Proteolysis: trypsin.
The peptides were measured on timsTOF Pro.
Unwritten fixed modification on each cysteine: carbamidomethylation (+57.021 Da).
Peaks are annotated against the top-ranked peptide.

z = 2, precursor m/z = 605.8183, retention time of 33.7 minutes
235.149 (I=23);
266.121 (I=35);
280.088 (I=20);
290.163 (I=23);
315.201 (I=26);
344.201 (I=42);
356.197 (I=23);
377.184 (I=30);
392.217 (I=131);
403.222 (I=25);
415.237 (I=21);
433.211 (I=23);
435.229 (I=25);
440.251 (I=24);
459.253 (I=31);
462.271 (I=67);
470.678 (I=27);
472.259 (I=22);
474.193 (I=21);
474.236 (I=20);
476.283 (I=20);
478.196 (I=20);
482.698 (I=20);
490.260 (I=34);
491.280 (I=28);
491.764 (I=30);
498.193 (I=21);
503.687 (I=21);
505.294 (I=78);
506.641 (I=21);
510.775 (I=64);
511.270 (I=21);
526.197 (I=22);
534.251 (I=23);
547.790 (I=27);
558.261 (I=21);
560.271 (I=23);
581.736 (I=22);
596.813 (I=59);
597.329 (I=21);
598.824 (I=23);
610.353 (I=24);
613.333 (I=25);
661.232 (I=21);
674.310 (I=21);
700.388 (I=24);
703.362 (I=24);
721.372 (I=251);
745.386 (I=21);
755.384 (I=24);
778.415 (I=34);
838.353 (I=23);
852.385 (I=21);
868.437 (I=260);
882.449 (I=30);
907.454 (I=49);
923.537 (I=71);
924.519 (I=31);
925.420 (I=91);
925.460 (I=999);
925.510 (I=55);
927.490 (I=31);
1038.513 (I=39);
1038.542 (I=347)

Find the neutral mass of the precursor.
Take the m/z, subtract 1.00728, multiply what remains by 2, and you get 1209.622 Da.

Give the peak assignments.
y4 = 392.22; a5 = 462.27; b5-18 = 472.26; b5 = 490.26; y5 = 505.29; y10-18(2+) = 510.78; y10-17(2+) = 511.27; precursor-18(2+) = 596.81; y7-18 = 703.36; y7 = 721.37; y8 = 868.44; y9-18 = 907.45; y9 = 925.46; y10 = 1038.54

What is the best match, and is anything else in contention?
TAIGFDTLSASK
How sure: 99%

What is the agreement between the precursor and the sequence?
The error is -1.7 ppm relative to the theoretical m/z of 605.8193.

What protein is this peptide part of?
DUF1640 domain-containing protein (CCNA_02554, A0A0H3CA28), residues 2 to 13.